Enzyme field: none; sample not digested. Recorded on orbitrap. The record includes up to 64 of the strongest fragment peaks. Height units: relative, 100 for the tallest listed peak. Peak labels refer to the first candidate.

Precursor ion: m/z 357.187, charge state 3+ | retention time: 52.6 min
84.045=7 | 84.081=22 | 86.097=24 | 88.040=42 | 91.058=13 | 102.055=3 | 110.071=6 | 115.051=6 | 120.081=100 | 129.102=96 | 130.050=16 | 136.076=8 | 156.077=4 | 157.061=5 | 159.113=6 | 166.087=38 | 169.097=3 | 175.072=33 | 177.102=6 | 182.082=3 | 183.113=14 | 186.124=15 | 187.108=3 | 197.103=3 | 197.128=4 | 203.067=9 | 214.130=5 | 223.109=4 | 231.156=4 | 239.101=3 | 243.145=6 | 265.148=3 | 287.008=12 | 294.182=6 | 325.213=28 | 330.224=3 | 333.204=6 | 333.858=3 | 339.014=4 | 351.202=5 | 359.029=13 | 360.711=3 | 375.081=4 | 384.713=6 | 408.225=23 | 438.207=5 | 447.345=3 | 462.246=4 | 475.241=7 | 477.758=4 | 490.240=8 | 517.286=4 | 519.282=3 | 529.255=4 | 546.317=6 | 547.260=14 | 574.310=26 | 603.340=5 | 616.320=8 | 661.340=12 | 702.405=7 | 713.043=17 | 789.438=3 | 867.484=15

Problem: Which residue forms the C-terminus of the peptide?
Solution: F (phenylalanine).

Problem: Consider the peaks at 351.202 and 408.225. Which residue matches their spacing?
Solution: With a residue mass of 57.021, glycine (G) matches the gap of 57.023.

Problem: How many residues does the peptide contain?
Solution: It has 10 residues.

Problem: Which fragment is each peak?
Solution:
166.087 → y1+
294.182 → y2+
351.202 → y3+
408.225 → y4+
384.713 → y7++
867.484 → y8+
477.758 → y9++
203.067 → b2+
88.040 → a1+
175.072 → a2+
243.145 → internal GGK
84.081 → imm. K-NH3
120.081 → imm. F

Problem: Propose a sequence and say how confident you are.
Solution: DSVRGFGGKF (confident)